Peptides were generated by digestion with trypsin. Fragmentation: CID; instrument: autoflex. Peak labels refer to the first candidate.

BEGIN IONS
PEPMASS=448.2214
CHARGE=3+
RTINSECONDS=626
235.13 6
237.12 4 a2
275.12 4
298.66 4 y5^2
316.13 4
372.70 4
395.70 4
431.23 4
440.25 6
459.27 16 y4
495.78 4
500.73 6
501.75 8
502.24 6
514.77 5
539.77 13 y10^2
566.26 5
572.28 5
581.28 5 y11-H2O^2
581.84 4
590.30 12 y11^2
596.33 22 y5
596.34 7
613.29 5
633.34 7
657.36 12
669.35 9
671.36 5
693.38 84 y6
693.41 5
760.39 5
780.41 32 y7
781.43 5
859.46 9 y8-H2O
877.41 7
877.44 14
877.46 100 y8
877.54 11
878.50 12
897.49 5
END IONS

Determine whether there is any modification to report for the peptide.
No modification to report.

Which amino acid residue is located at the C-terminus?
The residue is arginine (R).

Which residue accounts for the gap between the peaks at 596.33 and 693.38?
The gap comes to 97.05. The residue that fits is proline (P), residue mass 97.05.

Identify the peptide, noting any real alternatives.
YTSNPSPHLNGR (0.99)

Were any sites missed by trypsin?
Missed sites: 0.

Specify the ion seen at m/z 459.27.
That's y4 at m/z 459.27, in other words the last 4 residues (LNGR), charge 1+.

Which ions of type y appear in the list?
y4, y5, y6, y7, y8, y10 and y11.

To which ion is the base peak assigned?
m/z 877.46 is due to y8, that is, the last 8 residues (PSPHLNGR), charge 1+.